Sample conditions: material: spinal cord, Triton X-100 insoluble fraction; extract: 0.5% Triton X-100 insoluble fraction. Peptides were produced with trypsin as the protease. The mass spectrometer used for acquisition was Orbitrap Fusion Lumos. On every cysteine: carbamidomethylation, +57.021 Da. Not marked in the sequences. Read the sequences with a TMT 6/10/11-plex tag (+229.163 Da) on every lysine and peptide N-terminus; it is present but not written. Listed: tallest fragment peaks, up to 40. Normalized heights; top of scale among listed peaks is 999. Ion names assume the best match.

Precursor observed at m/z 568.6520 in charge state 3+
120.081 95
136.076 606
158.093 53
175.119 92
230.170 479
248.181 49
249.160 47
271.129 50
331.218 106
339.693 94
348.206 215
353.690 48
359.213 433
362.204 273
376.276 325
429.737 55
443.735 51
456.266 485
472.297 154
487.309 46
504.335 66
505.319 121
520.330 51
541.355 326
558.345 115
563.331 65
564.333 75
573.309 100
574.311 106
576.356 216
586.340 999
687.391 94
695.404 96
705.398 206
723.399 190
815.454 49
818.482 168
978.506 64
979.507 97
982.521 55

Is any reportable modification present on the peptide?
No.

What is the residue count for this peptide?
Number of residues: 10.

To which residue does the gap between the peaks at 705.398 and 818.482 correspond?
It works out to 113.084, which fits leucine or isoleucine (L/I) (residue mass 113.084).

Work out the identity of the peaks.
- imm(Y), 136.076
- whole tag, 230.170
- a1, 331.218
- b4-NH3++, 353.690
- b1, 359.213
- b4++, 362.204
- y1, 376.276
- b5++, 443.735
- b2, 472.297
- y2-H2O, 487.309
- y2, 505.319
- a3, 558.345
- y3, 576.356
- b3, 586.340
- y4-H2O, 687.391
- a4, 695.404
- y4, 705.398
- b4, 723.399
- y5, 818.482
- b6-NH3, 982.521

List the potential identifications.
1) ELNHYLEAEK: firm

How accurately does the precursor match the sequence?
Taking 568.6505 as the calculated m/z, the error equals +2.7 ppm.